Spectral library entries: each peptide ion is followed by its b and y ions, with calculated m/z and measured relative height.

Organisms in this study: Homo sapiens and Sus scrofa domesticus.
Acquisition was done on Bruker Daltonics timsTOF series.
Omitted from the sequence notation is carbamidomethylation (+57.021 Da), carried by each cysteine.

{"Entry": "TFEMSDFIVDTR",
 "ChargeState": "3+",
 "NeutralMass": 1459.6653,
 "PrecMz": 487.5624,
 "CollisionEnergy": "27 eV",
 "mass": [276.17,378.17,391.19,490.26,603.35,711.27,750.41,952.47],
 "h": [100,25,28,85,85,36,58,42],
 "label": ["y2","b3","y3","y4","y5","b6","y6","y8"]}

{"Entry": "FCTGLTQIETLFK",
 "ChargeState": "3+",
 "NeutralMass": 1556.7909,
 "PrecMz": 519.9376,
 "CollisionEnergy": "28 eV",
 "mass": [294.18,407.27,409.15,466.18,508.31,579.26,637.36,680.31,750.44,878.50],
 "h": [59,54,9,88,66,100,82,61,81,38],
 "label": ["y2","y3","b3","b4","y4","b5","y5","b6","y6","y7"]}

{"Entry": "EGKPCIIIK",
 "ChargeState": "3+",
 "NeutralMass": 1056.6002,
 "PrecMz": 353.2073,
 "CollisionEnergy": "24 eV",
 "mass": [260.20,343.17,373.28,456.25,486.36,646.40,685.33,743.45],
 "h": [66,56,36,29,95,39,77,100],
 "label": ["y2","b6^2+","y3","b8^2+","y4","y5","b6","y6"]}

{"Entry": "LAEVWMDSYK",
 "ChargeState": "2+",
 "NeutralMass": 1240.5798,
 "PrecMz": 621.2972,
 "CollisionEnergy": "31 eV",
 "mass": [314.17,413.24,512.24,599.32,643.28,829.35,928.42,932.42,1057.47,1128.50],
 "h": [73,42,65,58,100,96,57,20,46,65],
 "label": ["b3","b4","y4","b5","y5","y6","y7","b8","y8","y9"]}

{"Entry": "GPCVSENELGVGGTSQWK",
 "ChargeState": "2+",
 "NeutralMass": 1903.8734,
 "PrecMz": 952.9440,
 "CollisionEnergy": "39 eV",
 "mass": [315.11,414.18,501.21,630.26,649.33,706.35,763.37,862.44,873.34,919.46,986.42,1032.55,1142.51,1161.59,1491.71],
 "h": [100,9,21,78,25,21,69,54,66,22,60,61,43,20,52],
 "label": ["b3","b4","b5","b6","y5","y6","y7","y8","b8","y9","b9","y10","b11","y11","y14"]}

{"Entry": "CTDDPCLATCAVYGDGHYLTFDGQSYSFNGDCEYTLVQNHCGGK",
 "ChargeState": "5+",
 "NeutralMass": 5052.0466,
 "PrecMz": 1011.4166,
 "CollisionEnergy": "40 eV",
 "mass": [377.11,492.14,558.25,672.29,749.22,840.86,862.31,869.37,926.39,933.34,999.93,1028.90,1043.44,1085.44,1124.97,1168.49,1265.46,1276.61,1318.54],
 "h": [65,74,41,45,47,82,44,65,65,20,46,26,42,61,60,75,46,44,100],
 "label": ["b3","b4","y5","y6","b6","y14^2+","b7","y15^2+","y16^2+","b8","y17^2+","b18^2+","y18^2+","b19^2+","y19^2+","y20^2+","b11","y11","y23^2+"]}

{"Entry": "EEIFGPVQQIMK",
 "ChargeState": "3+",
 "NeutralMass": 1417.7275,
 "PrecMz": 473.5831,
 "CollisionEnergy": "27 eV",
 "mass": [278.15,372.18,391.24,519.30,576.27,647.35,673.32,746.42,772.39],
 "h": [84,61,69,100,88,84,80,67,66],
 "label": ["y2","b3","y3","y4","b5","y5","b6","y6","b7"]}

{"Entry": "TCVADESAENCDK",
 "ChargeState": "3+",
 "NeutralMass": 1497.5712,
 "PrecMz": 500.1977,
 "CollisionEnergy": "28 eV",
 "mass": [262.09,262.14,268.61,361.15,422.17,432.19,536.21,547.22,665.26,676.26,699.27,736.29,763.29,823.33],
 "h": [21,17,33,36,18,14,60,100,77,31,27,45,21,22],
 "label": ["b2","y2","y4^2+","b3","y3","b4","y4","b5","y5","b6","y12^2+","y6","b7","y7"]}